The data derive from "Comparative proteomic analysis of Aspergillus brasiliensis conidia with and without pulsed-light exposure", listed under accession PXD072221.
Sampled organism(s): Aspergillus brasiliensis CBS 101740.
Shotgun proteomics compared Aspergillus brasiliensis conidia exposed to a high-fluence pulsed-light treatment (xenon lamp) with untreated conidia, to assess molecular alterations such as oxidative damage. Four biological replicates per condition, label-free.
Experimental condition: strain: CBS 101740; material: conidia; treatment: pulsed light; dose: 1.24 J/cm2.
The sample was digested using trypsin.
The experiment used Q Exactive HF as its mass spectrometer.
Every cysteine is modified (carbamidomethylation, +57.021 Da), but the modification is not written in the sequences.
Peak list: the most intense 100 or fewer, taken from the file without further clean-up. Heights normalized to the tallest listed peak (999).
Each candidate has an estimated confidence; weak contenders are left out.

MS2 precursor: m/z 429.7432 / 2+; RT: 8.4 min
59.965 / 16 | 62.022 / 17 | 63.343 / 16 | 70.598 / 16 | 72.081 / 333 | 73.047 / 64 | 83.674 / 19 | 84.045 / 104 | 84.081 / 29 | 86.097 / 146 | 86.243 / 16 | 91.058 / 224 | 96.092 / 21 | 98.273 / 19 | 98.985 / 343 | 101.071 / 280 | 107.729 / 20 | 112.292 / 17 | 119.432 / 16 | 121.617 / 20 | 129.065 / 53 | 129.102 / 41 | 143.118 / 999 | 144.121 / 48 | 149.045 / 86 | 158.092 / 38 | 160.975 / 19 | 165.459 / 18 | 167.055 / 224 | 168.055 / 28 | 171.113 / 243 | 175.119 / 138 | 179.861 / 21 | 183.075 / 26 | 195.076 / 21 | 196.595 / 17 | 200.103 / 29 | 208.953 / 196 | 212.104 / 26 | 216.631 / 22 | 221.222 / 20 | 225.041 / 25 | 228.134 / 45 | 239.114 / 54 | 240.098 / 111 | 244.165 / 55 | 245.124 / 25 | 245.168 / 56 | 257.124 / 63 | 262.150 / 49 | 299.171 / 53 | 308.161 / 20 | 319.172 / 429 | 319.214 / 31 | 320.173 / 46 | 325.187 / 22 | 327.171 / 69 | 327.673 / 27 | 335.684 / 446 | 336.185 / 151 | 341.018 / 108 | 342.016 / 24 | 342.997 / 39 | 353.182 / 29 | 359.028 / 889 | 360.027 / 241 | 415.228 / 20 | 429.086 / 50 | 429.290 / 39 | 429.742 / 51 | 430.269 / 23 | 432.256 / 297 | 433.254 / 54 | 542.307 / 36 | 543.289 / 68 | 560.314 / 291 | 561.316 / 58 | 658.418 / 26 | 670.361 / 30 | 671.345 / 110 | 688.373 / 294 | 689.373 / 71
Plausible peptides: {"AVQQLGSR": 0.99}
Mods: none
Chemical formula: C35H63N13O12
Theoretical neutral mass: 857.4719 Da
Mass error: -0.1 ppm
Explained intensity: 57%
Protein match: Ferritin-like domain-containing protein (ASPBRDRAFT_42178, A0A1L9ULG4)
Protein positions: 86-93
Neutral mass: 857.472 Da
Order taken from the database: A1-V2
Fragment matches:
V immonium	72.081
Q-NH3 immonium	84.045
L/I immonium	86.097
Q immonium	101.071
a(2)	143.118
a(2) iso1	144.121
y(1)-NH3	158.092
b(2)	171.113
y(1)	175.119
y(4)^2	216.631
VQ internal	228.134
y(2)-NH3	245.124
QQ internal	257.124
y(2)	262.150
b(3)	299.171
y(3)	319.172
y(3) iso1	320.173
y(6)-H2O^2	335.684
y(6)-H2O^2 iso1	336.185
y(4)-NH3	415.228
precursor^2	429.742
y(4)	432.256
y(5)-H2O	542.307
y(5)-NH3	543.289
y(5)	560.314
y(5) iso1	561.316
y(6)-H2O	670.361
y(6)-NH3	671.345
y(6)	688.373
y(6) iso1	689.373